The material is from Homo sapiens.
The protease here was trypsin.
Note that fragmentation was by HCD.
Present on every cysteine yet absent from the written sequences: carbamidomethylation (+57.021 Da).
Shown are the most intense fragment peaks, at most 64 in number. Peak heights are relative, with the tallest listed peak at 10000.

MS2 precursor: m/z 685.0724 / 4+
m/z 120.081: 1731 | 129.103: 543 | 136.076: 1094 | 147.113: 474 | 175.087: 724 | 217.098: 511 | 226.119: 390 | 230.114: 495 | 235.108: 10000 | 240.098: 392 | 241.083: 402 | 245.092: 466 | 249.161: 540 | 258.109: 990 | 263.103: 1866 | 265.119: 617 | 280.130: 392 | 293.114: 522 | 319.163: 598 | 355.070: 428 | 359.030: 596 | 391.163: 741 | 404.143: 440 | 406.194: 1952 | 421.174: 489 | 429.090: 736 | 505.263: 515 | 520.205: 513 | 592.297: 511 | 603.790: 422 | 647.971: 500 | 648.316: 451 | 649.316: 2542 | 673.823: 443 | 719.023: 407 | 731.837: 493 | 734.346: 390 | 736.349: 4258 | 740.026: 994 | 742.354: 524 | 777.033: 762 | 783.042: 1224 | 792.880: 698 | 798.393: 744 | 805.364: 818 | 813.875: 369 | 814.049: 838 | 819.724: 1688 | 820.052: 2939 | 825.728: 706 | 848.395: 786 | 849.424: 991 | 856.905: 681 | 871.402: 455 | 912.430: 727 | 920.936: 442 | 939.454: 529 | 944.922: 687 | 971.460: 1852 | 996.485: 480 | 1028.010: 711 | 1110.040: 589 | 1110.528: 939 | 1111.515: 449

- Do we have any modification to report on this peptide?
  Yes. Mods: oxidation on M15.

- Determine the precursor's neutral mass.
  Mass (neutral) 2736.260 Da, computed as (m/z − 1.00728) × 4.

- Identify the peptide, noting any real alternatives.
  DFQEYLTQQTHHVNM(ox)ISGSVSGDK, 99%

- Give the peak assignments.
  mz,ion
147.113,y1
319.163,y3
406.194,y4
505.263,y5
592.297,y6
649.316,y7
736.349,y8
673.823,y13^2
742.354,y14^2
792.880,y15^2
856.905,y16^2
920.936,y17^2
971.460,y18^2
647.971,y18^3
1028.010,y19^2
740.026,y20^3
783.042,y21^3
825.728,y22^3
263.103,b2
391.163,b3
520.205,b4
871.402,b14^2
944.922,b15^2
129.103,y1-H2O
848.395,y16-NH3^2
912.430,y17-NH3^2
245.092,b2-H2O
235.108,a2
230.114,TQ internal
240.098,QE-H2O internal
258.109,QE internal
265.119,EY-CO internal
293.114,EY internal
421.174,QEY internal
120.081,imm(F)
136.076,imm(Y)

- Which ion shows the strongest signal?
  For m/z 235.108, the assignment is a2: the first 2 residues (DF), charge 1+, minus CO.

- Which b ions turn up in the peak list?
  b2, b3, b4, b14 and b15.

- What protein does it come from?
  Zinc finger protein Pegasus (IKZF5, Q9H5V7), residues 14 to 37.